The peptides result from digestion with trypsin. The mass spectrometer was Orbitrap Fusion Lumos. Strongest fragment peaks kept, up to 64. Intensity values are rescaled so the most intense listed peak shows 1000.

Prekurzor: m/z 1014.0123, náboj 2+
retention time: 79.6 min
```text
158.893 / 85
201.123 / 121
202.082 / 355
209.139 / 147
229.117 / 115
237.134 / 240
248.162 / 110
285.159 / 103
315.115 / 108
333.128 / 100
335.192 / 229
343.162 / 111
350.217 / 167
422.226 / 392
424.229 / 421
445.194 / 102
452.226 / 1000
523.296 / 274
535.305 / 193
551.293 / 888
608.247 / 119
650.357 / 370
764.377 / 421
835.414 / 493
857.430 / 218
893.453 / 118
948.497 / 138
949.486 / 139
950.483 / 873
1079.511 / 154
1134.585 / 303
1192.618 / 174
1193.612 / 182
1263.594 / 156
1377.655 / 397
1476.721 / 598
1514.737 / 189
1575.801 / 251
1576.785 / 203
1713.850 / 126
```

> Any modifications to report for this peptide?
No modification to report.

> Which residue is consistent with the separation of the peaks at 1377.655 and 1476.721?
Gap: 99.066 | Match: valine (V) | Residue mass: 99.068

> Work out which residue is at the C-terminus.
Residue: lysine (K).

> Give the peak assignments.
ion	m/z
y2	248.162
y3	335.192
y4	422.226
y5	535.305
y7	764.377
y8	835.414
y9	948.497
y10	1134.585
y12	1377.655
y13	1476.721
y14	1575.801
b2	202.082
b4	452.226
b5	551.293
b6	650.357
b8	893.453
b9	1079.511
b10	1192.618
a4	424.229
a5	523.296
internal IS	201.123
internal HV-CO	209.139
internal DI	229.117
internal HV	237.134
internal VNE	343.162
internal IHV	350.217
b10 M+1	1193.612

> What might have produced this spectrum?
SNIHVVNEWIANDISSTK (99%)

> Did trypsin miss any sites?
Missed sites: 0.